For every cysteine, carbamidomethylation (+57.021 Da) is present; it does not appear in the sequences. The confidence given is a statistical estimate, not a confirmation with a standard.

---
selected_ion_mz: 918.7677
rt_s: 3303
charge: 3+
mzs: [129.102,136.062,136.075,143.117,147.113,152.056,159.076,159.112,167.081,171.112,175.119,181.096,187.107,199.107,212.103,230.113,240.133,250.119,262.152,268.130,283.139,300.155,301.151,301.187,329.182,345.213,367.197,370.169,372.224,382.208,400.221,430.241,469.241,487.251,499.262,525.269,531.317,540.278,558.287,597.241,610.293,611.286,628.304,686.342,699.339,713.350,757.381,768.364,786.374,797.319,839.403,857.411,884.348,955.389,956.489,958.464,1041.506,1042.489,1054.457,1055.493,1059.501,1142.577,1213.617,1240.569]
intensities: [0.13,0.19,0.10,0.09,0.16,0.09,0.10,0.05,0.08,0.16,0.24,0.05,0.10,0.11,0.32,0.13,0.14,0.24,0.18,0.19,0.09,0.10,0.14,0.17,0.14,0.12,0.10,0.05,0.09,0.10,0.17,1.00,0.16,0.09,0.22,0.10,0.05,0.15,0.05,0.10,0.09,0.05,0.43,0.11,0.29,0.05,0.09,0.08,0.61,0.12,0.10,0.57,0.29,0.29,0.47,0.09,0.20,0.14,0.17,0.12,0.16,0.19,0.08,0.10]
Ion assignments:
ion	m/z
int AV-28	143.117
b2	159.076
int SV-28	159.112
int AV	171.112
y1	175.119
int TP-18	181.096
int SV	187.107
int TP	199.107
b3-18	212.103
b3	230.113
y2	262.152
int TPT	300.155
a4	301.187
b4	329.182
a5	372.224
b5-18	382.208
b5	400.221
y4	430.241
b6-18	469.241
b6	487.251
y5-98	499.262
b7-18	540.278
b7	558.287
y5	597.241
y6-98	628.304
b8	686.342
y7-98	699.339
b9	757.381
y8-98	786.374
y7	797.319
y17-18^2	839.403
y9-98	857.411
y8	884.348
y9	955.389
y10-98	956.489
b11	958.464
b12-18	1041.506
b12-17	1042.489
y10	1054.457
b12	1059.501
y12-98	1142.577
y13-98	1213.617
y12	1240.569
Leading candidate: GTAVASAQANSTPTSVASVVASAES(ph)PASR
Confidence: 0.99
Mods: phosphorylation on S25 | Elemental formula: C109H185N34O47P | Error: -2.0 ppm | Explained intensity: 78% | Bonds covered: 19 of 28 | Protein: Transcriptional repressor p66 alpha (Gatad2a, Q8CHY6) | Taxon: Mus musculus | Measured neutral mass: 2753.281 Da

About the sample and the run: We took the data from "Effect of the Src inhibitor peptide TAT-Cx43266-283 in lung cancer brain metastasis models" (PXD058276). The sample derives from Mus musculus. The sample: extract: phosphopeptides (titanium dioxide enrichment). Digested with trypsin. Source instrument: Q Exactive.